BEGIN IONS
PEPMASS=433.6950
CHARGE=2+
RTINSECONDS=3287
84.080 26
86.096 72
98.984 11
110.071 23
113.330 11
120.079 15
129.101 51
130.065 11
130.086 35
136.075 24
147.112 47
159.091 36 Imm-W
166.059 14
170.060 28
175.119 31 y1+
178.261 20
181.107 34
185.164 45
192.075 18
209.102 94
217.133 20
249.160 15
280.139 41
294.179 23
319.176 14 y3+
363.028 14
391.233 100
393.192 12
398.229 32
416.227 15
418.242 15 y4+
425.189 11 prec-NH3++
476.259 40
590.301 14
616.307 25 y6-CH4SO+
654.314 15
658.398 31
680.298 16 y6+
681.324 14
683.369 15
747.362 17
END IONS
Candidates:
  WDM[Oxidation]VGSR	highly likely
Mods: oxidation on M3
Formula: C36H55N11O12S
Calculated monoisotopic mass: 865.3752 Da
Mass error: +0.2 ppm
Share of listed intensity explained: 13%
Cleavages seen: 4 of 6
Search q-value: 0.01
Neutral mass: 865.375 Da

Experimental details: Sample conditions: organism: Saccharomyces cerevisiae. Proteolysis: trypsin. Peptide fragmentation: HCD.